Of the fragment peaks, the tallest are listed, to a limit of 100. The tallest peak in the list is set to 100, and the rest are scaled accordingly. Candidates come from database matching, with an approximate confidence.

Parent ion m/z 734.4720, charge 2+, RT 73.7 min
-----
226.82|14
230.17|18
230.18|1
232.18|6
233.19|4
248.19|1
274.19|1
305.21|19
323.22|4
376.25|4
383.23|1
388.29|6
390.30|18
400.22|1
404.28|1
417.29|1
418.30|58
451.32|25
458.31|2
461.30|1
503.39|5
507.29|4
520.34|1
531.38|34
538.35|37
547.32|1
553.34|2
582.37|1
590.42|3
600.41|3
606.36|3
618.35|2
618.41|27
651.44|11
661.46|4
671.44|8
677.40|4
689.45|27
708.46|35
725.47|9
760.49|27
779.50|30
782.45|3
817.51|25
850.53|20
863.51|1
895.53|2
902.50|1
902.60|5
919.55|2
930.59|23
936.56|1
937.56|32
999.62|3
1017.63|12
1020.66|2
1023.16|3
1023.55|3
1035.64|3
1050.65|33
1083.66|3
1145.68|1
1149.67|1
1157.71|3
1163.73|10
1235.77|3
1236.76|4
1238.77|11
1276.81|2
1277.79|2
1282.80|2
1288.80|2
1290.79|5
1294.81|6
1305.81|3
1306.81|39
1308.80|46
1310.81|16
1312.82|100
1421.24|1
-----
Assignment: (+304.21)-LLSAAGLSK(+304.21) (0.99)
Modified residues: a TMTpro tag on the N-terminus and a TMTpro tag on K9
Monoisotopic mass: 1466.9318 Da
Precursor mass error: -1.6 ppm
Intensity explained: 59%
Backbone bonds with an ion: 8 of 8
Explained peaks:
  305.21 cleaved tag
  390.30 a1
  418.30 b1
  451.32 y1
  503.39 a2
  520.34 y2-H2O
  531.38 b2
  538.35 y2
  590.42 a3
  600.41 b3-H2O
  618.41 b3
  651.44 y3
  661.46 a4
  671.44 b4-H2O
  689.45 b4
  708.46 y4
  725.47 precursor-H2O++
  760.49 b5
  779.50 y5
  817.51 b6
  850.53 y6
  902.60 a7
  919.55 y7-H2O
  930.59 b7
  937.56 y7
  999.62 b8-H2O
  1017.63 b8
  1050.65 y8

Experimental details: Proteolysis was carried out with trypsin. Instrument = Orbitrap Fusion Lumos.